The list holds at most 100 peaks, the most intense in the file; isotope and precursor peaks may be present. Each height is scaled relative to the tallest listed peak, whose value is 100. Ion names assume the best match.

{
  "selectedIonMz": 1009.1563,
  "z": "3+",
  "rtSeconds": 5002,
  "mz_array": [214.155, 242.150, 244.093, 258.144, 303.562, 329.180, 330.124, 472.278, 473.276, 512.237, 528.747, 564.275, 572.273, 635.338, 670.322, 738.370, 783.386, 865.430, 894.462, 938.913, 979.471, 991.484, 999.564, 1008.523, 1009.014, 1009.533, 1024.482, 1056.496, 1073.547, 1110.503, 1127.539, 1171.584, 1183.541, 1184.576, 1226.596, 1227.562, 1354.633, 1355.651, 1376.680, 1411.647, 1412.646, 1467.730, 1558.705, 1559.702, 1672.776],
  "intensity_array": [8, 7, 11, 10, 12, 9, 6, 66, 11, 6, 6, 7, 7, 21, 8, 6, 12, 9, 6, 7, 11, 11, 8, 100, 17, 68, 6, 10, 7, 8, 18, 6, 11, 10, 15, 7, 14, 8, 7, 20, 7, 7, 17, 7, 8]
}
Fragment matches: 472.278 y4+, 635.338 y5+ +Y, 865.430 y7+ +TE, 979.471 y8+ +N, 1183.541 y10+ +GF, 1411.647 y13+ +GGN, 1558.705 y14+ +F, 244.093 b3+ +AGD, 670.322 b7+, 783.386 b8+ +L, 1056.496 b11+ +ASD, 1127.539 b12+ +A, 1226.596 b13+ +V, 1354.633 b14+ +Q, 1467.730 b15+ +I, 258.144 y2-H2O+, 1110.503 b12-NH3+, 214.155 int(QL-CO), 242.150 int(QL), 1412.646 y13+ 13C, 1559.702 y14+ 13C
Top hit: AGDIANQLASDAVQIFGGNGFNTEYPVEK
Reliability: high, 99%
Competing matches: none close
Calculated monoisotopic mass: 3024.4465 Da
Error: +0.2 ppm
Explained intensity: 46%
Bond coverage: 14 of 28
Protein: Medium-chain specific acyl-CoA dehydrogenase, mitochondrial (ACADM, Q3SZB4)
Location: 361-389
Organism: Bos taurus
Observed mass: 3024.447 Da

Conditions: Taxon: Bos taurus. Recorded for this sample: strain: German Holstein; material: kidney cortex and medulla; medium: total mixed ration, 15% crude protein. The proteins had been digested by trypsin. Analysis was carried out on Q Exactive HF.